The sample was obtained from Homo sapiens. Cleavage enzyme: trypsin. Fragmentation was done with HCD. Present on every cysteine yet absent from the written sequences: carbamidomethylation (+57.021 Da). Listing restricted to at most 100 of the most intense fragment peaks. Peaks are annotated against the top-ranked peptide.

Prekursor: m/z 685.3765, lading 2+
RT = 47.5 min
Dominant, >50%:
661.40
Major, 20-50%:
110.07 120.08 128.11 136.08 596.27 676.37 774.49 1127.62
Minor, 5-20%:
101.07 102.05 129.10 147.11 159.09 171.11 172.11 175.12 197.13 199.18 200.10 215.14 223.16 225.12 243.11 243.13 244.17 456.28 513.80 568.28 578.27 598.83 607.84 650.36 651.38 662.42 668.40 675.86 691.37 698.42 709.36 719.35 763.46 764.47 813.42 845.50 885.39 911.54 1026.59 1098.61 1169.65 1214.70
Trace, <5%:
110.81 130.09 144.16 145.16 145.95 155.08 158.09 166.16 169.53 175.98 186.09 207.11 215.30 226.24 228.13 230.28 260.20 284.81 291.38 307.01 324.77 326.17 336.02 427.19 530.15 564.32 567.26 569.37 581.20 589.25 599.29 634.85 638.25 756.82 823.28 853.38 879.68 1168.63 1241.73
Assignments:
y1 175.12
y5 661.40
y6 774.49
y7 911.54
y7++ 456.28
y8++ 513.80
y9 1127.62
y9++ 564.32
y10++ 607.84
b2 243.13
b5 596.27
b6 709.36
y1-NH3 158.09
y10-H2O++ 598.83
b2-H2O 225.12
b3-H2O 326.17
b5-H2O 578.27
a1 128.11
a2 215.14
a5 568.28
p-H2O++ 676.37
immonium H 110.07
immonium Y 136.08
Ranked matches:
- [Acetyl]-LSTDHIPILYR [confident]
Molecular formula: C63H100N16O18 | Monoisotopic mass: 1368.7402 Da | Matched intensity: 50% | Cleavages seen: 7 of 10 | Taxon: Homo sapiens | Residues the ladder does not order: P7-Y10